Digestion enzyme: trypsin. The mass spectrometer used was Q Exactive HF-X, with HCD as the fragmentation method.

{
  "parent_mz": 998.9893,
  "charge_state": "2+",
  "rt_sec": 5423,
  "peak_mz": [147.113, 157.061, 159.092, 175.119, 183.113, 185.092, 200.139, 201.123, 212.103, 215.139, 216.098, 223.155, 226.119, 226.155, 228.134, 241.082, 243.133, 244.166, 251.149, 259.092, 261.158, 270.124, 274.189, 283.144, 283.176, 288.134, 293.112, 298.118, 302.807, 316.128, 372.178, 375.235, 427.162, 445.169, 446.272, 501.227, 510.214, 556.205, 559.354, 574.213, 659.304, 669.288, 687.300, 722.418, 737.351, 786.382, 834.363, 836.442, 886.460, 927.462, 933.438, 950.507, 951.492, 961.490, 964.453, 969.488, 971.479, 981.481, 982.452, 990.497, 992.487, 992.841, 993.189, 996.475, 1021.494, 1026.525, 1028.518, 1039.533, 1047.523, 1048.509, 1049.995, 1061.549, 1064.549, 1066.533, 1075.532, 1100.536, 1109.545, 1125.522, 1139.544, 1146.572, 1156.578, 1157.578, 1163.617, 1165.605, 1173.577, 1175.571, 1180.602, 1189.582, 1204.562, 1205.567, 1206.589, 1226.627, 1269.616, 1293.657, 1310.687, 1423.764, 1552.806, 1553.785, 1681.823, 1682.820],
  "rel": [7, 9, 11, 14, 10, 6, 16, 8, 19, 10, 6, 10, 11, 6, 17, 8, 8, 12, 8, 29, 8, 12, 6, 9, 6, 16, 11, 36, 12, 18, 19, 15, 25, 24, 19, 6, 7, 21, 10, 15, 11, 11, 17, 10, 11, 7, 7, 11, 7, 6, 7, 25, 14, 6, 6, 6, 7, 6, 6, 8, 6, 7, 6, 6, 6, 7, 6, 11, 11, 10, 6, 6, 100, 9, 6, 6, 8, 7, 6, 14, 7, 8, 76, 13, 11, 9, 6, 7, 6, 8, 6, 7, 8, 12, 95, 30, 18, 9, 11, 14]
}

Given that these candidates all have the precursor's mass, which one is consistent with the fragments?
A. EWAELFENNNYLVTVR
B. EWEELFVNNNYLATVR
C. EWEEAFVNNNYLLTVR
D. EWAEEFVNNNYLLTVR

B, that is, EWEELFVNNNYLATVR.

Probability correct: 0.99
Peak annotations:
ion	m/z
y9	1064.549
y11	1310.687
y10	1163.617
b2-H2O	298.118
y12	1423.764
internal-EE	259.092
b3-H2O	427.162
y8	950.507
b3	445.169
b4-H2O	556.205
y4	446.272
internal-EEL	372.178
b2	316.128
y13	1552.806
b5	687.300
a2	288.134
b4	574.213
y3	375.235
y1	175.119
y10-NH3	1146.572
y14 isotope	1682.820
y11-NH3	1293.657
y9-NH3	1047.523
b5-H2O	669.288
a5	659.304
y14	1681.823
Imm-W	159.092
y5	559.354
internal-TV-H2O	183.113
y6	722.418
internal-EL-CO	215.139
internal-EE-H2O	241.082
internal-LF	261.158
internal-TV	201.123
internal-EL	243.133
b6	834.363
b7	933.438
y2	274.189